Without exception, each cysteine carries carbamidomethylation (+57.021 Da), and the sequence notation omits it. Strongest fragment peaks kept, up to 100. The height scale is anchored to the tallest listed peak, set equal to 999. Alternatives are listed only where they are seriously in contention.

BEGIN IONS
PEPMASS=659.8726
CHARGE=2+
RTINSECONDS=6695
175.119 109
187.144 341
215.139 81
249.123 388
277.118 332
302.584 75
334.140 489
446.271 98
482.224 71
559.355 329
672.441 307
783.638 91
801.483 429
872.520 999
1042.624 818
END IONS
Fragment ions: y8 at 872.520, y10 at 1042.624, b3 at 334.140, y7 at 801.483, a2 at 249.123, b2 at 277.118, y5 at 559.355, y6 at 672.441, y1 at 175.119, y4 at 446.271
Sequence: FEGIAEIISAIR, probability 0.99
Elemental formula: C60H99N15O18
Mass error: +1.1 ppm
Intensity explained: 87%
Backbone bonds with an ion: 8 of 11
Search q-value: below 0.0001
Protein: S-methyl-5-thioribose kinase (KK1_008044, A0A151U7P3)
Position in protein: 404-415
Precursor neutral mass: 1317.731 Da
Order not fixed by the main ion series: F1-E2, S9-I11

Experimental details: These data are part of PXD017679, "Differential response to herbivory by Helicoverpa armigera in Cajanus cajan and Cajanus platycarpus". Taxon: Cajanus cajan. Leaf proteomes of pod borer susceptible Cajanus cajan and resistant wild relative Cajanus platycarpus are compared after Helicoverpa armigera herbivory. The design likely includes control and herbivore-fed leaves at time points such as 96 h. Sample details: material: leaf. Proteins were digested with trypsin. Recorded on Q Exactive HF.